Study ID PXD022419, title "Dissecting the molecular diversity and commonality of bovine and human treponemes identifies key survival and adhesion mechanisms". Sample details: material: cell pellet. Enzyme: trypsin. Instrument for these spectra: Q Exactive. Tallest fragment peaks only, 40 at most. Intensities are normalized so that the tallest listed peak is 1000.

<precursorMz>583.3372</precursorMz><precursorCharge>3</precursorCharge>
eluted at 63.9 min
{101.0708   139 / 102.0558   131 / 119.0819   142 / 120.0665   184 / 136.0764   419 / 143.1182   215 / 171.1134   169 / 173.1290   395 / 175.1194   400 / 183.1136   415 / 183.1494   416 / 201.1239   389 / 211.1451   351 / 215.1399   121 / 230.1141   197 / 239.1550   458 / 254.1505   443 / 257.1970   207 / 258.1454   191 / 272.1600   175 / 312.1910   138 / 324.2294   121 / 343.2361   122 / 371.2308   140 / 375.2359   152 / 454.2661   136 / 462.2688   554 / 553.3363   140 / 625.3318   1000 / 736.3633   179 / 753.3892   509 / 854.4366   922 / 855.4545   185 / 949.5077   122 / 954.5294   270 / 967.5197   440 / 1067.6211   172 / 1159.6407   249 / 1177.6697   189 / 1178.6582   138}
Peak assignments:
m/z 175.12: y1
m/z 375.24: y3
m/z 462.27: y4
m/z 625.33: y5
m/z 753.39: y6
m/z 854.44: y7
m/z 967.52: y8
m/z 1177.67: y10
m/z 201.12: b2
m/z 272.16: b3
m/z 371.23: b4
m/z 736.36: y6-NH3
m/z 949.51: y8-H2O
m/z 1159.64: y10-H2O
m/z 183.11: b2-H2O
m/z 254.15: b3-H2O
m/z 553.34: b6-H2O
m/z 173.13: a2
m/z 343.24: a4
m/z 143.12: AV-CO internal
m/z 171.11: AV internal
m/z 183.15: PL-CO internal
m/z 211.15: PL internal
m/z 215.14: LT internal
m/z 230.11: TQ internal
m/z 258.15: SAV internal
m/z 312.19: TPL internal
m/z 324.23: PLL internal
m/z 101.07: immonium Q
m/z 136.08: immonium Y
Proposed peptide: LSAVVTPLLTQYSSIR
Estimated probability: 0.99
Molecular formula: C79H134N20O24; Observed mass: 1746.990 Da; Stretches of unproven order: L1-S2, V5-T6, P7-L8, S14-I15